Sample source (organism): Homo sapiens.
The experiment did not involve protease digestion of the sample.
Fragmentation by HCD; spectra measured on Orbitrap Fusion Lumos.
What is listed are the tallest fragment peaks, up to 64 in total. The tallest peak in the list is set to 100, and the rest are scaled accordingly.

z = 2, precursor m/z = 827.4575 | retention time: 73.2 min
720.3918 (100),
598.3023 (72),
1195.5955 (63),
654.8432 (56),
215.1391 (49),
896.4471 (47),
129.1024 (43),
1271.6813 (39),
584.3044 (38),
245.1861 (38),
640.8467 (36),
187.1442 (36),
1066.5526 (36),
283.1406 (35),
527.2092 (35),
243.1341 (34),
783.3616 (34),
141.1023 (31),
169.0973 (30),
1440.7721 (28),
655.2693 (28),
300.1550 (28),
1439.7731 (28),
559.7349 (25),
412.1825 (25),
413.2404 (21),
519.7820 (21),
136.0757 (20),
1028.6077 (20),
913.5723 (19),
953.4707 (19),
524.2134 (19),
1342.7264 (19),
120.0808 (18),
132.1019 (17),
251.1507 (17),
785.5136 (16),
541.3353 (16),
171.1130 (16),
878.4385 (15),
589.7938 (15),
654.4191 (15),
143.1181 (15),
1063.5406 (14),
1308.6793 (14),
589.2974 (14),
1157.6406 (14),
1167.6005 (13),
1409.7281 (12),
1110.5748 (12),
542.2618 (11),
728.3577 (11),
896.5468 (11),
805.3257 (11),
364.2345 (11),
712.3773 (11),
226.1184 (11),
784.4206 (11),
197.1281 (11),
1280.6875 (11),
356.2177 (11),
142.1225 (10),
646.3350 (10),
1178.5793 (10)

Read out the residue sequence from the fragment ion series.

The neutral mass is 1652.900 Da for the 2+ precursor at m/z 827.4575.

Reading from the C-terminal end, the y series starts at water plus a proton (19.018):
y1 132.1019: +113.0841 = L/I
y2 245.1861: +113.0842 = L/I
y ion 785.5136: +540.3275 = residues not identified by this step
y ion 913.5723: +128.0587 = Q
y ion 1028.6077: +115.0354 = D
y ion 1157.6406: +129.0329 = E
y ion 1271.6813: +114.0407 = N
y ion 1342.7264: +71.0451 = A
y ion 1439.7731: +97.0467 = P
Last y -> MH+ (whole peptide): 214.13 = a gap consistent with L/I + T

Reading from the N-terminal end, the b series starts at a proton (1.007):
b2 215.1391: +214.1318 = a gap consistent with L/I + T
b ion 1110.5748: +895.4357 = residues not identified by this step
b ion 1167.6005: +57.0257 = G
b ion 1280.6875: +113.0870 = L/I
b ion 1409.7281: +129.0406 = E
Subtracting water and the last b ion from MH+: 226.17 = a gap consistent with L/I + L/I

Across the two ladders, b 1110.5748 to the complement of y 785.5136: 241.17 = a gap consistent with K + L/I

The steps fix [gap 214.1318]PANEDQ[gap 241.17]GLELL, where a mass stands for residues that they leave open. Any L could be I.

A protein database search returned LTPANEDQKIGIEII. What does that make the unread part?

Gap 214.1318 -> LT (214.132)
Gap 241.17 -> KI (241.179)
The whole peptide comes to 1652.899 Da, against 1652.900 measured.

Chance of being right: 99%
Labelled peaks: y1 +I at 132.1019; y2 +I at 245.1861; y7 at 785.5136; y8 +Q at 913.5723; y9 +D at 1028.6077; y10 +E at 1157.6406; y11 +N at 1271.6813; y12 +A at 1342.7264; y13 +P at 1439.7731; y13^2+ at 720.3918; b2 +LT at 215.1391; b10 at 1110.5748; b11 +G at 1167.6005; b11^2+ at 584.3044; b12 +I at 1280.6875; b12^2+ at 640.8467; b13 +E at 1409.7281; y3-18 at 356.2177; y8-17 at 896.5468; b2-18 at 197.1281; a2 at 187.1442; int(PAN) at 283.1406; int(GIE) at 300.1550; int(PANE) at 412.1825; int(IGIE) at 413.2404; int(PANED) at 527.2092; int(PANEDQ) at 655.2693; y13 isotope at 1440.7721